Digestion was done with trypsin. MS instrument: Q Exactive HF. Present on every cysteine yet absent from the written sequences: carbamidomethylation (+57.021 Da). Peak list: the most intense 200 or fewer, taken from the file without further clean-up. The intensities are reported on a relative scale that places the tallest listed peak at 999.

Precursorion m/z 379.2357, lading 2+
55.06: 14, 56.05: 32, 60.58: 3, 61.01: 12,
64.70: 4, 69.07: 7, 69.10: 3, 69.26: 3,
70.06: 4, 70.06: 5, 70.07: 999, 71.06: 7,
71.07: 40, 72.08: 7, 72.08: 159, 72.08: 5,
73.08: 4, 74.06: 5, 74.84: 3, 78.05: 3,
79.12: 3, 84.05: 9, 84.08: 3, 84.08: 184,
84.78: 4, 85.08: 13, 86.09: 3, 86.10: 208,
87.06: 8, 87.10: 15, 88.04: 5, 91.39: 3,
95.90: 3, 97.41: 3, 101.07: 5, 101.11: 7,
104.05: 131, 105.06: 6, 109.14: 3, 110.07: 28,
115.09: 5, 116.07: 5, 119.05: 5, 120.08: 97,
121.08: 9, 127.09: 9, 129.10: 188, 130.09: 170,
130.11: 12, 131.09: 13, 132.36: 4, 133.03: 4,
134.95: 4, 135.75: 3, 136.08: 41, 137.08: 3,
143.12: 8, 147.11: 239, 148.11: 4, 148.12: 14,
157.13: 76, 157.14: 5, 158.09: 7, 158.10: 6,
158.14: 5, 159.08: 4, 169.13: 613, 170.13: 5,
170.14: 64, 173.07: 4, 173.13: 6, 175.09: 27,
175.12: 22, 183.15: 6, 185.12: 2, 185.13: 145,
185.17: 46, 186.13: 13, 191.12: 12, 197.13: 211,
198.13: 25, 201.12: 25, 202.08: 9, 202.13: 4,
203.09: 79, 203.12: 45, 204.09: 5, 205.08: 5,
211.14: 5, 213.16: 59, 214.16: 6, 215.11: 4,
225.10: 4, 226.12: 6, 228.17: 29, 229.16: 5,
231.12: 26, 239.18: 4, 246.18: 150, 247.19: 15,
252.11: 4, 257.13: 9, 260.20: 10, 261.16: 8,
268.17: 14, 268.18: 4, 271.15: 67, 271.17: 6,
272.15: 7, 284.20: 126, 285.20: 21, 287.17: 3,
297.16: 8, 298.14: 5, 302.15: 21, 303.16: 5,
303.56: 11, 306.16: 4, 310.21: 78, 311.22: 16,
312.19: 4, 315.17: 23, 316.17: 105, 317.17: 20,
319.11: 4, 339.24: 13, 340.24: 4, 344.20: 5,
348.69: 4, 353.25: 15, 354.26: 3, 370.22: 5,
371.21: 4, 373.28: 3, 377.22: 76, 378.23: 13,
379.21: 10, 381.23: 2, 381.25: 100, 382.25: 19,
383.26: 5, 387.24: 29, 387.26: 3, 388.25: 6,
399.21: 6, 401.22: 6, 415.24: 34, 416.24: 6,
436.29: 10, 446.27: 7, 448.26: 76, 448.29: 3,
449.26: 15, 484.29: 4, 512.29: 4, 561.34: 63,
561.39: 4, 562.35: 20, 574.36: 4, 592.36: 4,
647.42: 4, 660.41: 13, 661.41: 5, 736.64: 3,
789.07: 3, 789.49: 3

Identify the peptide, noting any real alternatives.
PVIAMVK [99%]

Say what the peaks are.
70.07 imm. P, 71.07 imm. P 13C, 72.08 imm. V, 73.08 imm. V 13C, 84.08 imm. K-17, 85.08 imm. K-17 13C, 86.10 imm. L/I, 87.10 imm. L/I 13C, 101.11 imm. K, 104.05 imm. M, 105.06 imm. M 13C, 129.10 y1-18, 130.09 y1-17, 130.11 y1-18 13C, 131.09 y1-17 13C, 147.11 y1, 148.12 y1 13C, 157.13 internal IA-28, 169.13 a2, 170.14 a2 13C, 175.09 internal AM-28, 185.13 internal IA, 185.17 internal VI-28, 186.13 internal IA 13C, 197.13 b2, 198.13 b2 13C, 203.09 internal AM, 203.12 internal MV-28, 204.09 internal AM 13C, 213.16 internal VI, 214.16 internal VI 13C, 228.17 y2-18, 229.16 y2-17, 231.12 internal MV, 246.18 y2, 247.19 y2 13C, 284.20 internal VIA, 285.20 internal VIA 13C, 302.15 internal AMV, 303.16 internal AMV 13C, 310.21 b3, 311.22 b3 13C, 316.17 internal IAM, 317.17 internal IAM 13C, 353.25 a4, 354.26 a4 13C, 377.22 y3, 378.23 y3 13C, 381.25 b4, 382.25 b4 13C, 415.24 internal VIAM, 416.24 internal VIAM 13C, 448.26 y4, 449.26 y4 13C, 484.29 a5, 512.29 b5, 561.34 y5, 562.35 y5 13C, 660.41 y6, 661.41 y6 13C

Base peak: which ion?
What appears at m/z 70.07 is imm. P, namely the immonium ion of proline.

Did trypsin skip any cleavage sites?
No site was missed.

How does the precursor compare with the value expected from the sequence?
Theory gives m/z 379.2357; the error is then +0.1 ppm.